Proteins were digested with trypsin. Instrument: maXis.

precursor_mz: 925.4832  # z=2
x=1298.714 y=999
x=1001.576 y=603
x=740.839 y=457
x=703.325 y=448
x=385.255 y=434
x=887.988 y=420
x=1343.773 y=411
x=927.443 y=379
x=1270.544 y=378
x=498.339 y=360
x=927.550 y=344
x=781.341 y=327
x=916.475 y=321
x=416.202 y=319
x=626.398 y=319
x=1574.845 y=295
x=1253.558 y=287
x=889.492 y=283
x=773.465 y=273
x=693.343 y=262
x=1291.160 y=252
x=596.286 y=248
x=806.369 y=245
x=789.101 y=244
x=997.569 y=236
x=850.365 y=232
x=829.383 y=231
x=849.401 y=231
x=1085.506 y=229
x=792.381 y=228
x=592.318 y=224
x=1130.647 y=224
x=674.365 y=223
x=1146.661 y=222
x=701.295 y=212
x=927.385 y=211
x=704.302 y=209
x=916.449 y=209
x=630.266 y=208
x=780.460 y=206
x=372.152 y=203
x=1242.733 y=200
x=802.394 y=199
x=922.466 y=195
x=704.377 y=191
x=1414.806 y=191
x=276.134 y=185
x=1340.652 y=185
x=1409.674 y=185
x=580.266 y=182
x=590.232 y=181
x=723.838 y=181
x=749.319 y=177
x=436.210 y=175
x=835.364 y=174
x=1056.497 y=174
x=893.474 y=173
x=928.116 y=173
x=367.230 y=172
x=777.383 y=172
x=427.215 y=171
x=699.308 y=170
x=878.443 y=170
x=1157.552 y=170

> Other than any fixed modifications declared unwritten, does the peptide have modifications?
Yes (carbamidomethylation on C3).

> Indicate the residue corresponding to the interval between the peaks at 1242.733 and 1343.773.
The difference is 101.040, which corresponds to threonine (T), residue mass 101.048.

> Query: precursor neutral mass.
1848.952 Da, which is the difference m/z − 1.00728 multiplied by 2.

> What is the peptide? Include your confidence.
1. FQC(cam)ATLQLDFQLPIR - secure, 99%

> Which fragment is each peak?
385.255 is y_3 +PIR | 498.339 is y_4 +L | 626.398 is y_5 +Q | 773.465 is y_6 +F | 1001.576 is y_8 +LD | 1242.733 is y_10 +LQ | 1343.773 is y_11 +T | 1414.806 is y_12 +A | 1574.845 is y_13 +C(cam) | 276.134 is b_2 +FQ | 849.401 is b_7 | 590.232 is b_5-H2O | 703.325 is b_6-H2O | 704.302 is b_6-NH3 | 916.475 is parent-H2O++

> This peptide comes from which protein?
Threonine--tRNA ligase, mitochondrial 1 (THRRS, O04630), residues 550 to 564 (other genes whose proteins hold it: 3).

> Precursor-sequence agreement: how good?
We calculate m/z 925.4851, so the error is -2.0 ppm.

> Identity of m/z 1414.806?
Ion y_12 is the peak at m/z 1414.806: the last 12 residues (ATLQLDFQLPIR), charge 1+.